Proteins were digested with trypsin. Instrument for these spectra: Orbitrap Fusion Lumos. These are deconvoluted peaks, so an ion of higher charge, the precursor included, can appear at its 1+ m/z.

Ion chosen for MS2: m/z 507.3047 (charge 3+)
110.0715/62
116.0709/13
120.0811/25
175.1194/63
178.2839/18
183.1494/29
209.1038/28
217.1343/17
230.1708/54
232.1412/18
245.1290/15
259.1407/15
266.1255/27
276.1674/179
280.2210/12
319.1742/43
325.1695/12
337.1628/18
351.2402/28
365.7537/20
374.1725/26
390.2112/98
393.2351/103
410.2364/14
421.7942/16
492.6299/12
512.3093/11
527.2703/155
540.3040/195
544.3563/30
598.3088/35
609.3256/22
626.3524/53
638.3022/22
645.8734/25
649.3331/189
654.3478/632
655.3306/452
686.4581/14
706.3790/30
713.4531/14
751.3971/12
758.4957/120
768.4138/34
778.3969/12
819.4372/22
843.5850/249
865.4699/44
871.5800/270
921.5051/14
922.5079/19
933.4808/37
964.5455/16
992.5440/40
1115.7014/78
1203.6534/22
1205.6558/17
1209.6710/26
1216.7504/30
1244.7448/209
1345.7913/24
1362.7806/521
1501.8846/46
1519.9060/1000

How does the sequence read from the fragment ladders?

The 3+ precursor ion, m/z 507.3047, has neutral mass 1518.892 Da.

y ladder, read from the C-terminal end, beginning with water plus a proton (19.018):
y1 175.1194: +156.1016 = R
y2 276.1674: +101.0480 = T
y? 649.3331: +373.1657 = a gap, left open
y? 819.4372: +170.1041 = possibly A + V, or G + L/I
y? 933.4808: +114.0436 = N
Subtracting the last y ion from MH+: 586.42 = K(+229.16) with the terminal +229.16

b ions in order from the N-terminus, measured from a proton (1.007):
b? 758.4957: +757.4884 = a gap, left open
b? 871.5800: +113.0843 = L/I
b? 1115.7014: +244.1214 = possibly F + P, or L/I + M
b? 1244.7448: +129.0434 = a mass that would fit E
b? 1345.7913: +101.0465 = T
From the end of the b ladder to the whole peptide (MH+, less water): 156.10 = R

b 758.4957 plus y 819.4372 differs from the neutral mass plus two protons by 57.03 = G

Reading, N- to C-terminus: (+229.16)-K(+229.16)NGL[gap 244.1214][gap 129.0434]TR (unresolved stretches are given as masses). I and L are not distinguished.

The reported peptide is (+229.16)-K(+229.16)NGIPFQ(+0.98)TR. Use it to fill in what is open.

244.1214: PF, 244.121 by calculation
129.0434: Q(+0.98), 129.043 by calculation
The whole peptide comes to 1518.892 Da, against 1518.892 measured.

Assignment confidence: 0.99
Annotation: 1519.9060 = parent, 871.5800 = b_4, 843.5850 = a_4, 1244.7448 = b_7, 649.3331 = y_5, 276.1674 = y_2, 758.4957 = b_3, 1115.7014 = b_6, 175.1194 = y_1, 230.1708 = tag ion, 933.4808 = y_8, 1216.7504 = a_7, 351.2402 = b_2++, 374.1725 = int(PFQ(+0.98)), 120.0811 = imm. F, 1345.7913 = b_8, 819.4372 = y_7, 259.1407 = y_2-NH3, 325.1695 = y_5++